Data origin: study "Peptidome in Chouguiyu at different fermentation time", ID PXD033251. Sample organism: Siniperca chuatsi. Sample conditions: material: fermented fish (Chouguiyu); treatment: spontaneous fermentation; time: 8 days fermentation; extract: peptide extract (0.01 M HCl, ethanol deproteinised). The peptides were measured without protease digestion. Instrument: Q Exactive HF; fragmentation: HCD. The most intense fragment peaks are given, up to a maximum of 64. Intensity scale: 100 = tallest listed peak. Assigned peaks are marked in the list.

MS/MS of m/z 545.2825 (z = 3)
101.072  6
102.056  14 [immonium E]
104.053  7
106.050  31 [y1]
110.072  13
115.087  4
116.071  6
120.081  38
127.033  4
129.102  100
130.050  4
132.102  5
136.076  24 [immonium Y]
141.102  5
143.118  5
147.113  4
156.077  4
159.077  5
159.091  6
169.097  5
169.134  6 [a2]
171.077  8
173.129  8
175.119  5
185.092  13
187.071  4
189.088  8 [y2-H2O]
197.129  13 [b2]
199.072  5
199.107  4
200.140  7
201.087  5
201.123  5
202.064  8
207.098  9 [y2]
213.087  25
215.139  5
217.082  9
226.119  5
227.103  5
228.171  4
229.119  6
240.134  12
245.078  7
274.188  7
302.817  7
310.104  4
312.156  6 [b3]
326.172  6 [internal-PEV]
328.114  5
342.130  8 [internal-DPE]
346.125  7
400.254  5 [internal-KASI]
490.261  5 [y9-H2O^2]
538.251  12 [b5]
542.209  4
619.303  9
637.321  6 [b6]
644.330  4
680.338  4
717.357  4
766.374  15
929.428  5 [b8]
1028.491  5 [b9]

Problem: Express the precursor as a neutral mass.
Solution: The value is 1632.826 Da, the product of (m/z − 1.00728) and 3.

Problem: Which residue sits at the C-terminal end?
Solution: Serine, S.

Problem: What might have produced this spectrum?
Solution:
1. VPDPEVEYVKASITS - 99%

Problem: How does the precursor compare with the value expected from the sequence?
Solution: Error +0.6 ppm vs. calculated m/z 545.2822.

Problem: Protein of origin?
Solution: Slow skeletal muscle myosin heavy chain isoform 1 (V5RFJ8), residues 39 to 53; it is shared, with other genes numbering 1.

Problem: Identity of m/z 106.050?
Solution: The identity of the m/z 106.050 peak is y1: the last residue (S), charge 1+.